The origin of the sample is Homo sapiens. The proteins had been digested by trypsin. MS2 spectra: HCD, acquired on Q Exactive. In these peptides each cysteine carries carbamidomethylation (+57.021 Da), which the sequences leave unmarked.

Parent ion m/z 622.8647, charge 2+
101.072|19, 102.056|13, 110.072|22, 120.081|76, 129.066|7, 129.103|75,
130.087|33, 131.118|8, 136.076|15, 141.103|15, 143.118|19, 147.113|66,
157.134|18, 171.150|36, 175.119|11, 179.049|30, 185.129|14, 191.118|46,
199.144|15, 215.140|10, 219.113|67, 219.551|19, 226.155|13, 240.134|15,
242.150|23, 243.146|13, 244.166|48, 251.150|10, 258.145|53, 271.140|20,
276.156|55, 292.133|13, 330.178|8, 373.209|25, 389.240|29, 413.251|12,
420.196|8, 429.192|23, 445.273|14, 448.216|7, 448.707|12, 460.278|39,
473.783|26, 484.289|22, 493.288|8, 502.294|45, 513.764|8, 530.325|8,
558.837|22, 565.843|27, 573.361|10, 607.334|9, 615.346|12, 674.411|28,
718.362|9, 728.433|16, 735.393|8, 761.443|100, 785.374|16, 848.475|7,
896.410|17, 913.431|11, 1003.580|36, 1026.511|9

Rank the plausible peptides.
1) AGIK[GG]STIAIEK [0.99]

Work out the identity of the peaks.
a2: 101.072
E immonium: 102.056
b2: 129.066
y1-H2O: 129.103
y1-NH3: 130.087
y1: 147.113
b3: 242.150
y2-H2O: 258.145
y2: 276.156
internal STIA: 373.209
y3: 389.240
internal GIK[GG]: 413.251
y4: 460.278
b4: 484.289
y8-H2O++: 493.288
y8++: 502.294
y9++: 558.837
y5: 573.361
y6: 674.411
y7: 761.443
y8: 1003.580

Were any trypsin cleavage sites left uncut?
The peptide contains none.

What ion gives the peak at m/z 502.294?
Identity of m/z 502.294: y8++ - the last 8 residues (KSTIAIEK), charge 2+.

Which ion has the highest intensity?
m/z 761.443 represents y7, namely the last 7 residues (STIAIEK), charge 1+.

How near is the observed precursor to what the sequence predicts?
The theoretical value, m/z 622.8641, yields a relative error of +1.0 ppm.